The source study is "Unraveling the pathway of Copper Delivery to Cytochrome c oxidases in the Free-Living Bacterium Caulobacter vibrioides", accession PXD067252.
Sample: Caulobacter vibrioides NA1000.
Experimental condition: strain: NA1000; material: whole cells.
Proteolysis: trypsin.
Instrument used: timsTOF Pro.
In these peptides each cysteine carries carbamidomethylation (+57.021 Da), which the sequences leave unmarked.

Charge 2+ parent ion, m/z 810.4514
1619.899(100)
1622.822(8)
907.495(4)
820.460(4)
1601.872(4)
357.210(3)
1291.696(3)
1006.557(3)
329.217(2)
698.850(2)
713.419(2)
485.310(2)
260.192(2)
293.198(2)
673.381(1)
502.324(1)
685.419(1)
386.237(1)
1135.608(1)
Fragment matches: y2 at 260.192; y4 at 502.324; y6 at 673.381; y7 at 820.460; y8 at 907.495; y9 at 1006.557; y10 at 1135.608; y12 at 1291.696; b3 at 329.217; b4 at 386.237; b5 at 485.310; b7 at 713.419; b7++ at 357.210; precursor at 1619.899
Best hit: KSIGVEVSFGNEILK
Match confidence: 0.99
Chemical formula: C73H122N18O23
Monoisotopic mass: 1618.8930 Da
Precursor mass error: -2.9 ppm
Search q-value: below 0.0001
Organism: Caulobacter vibrioides
Precursor neutral mass: 1618.888 Da
Stretches of unproven order: K1-I3, G10-N11, E12-I13, L14-K15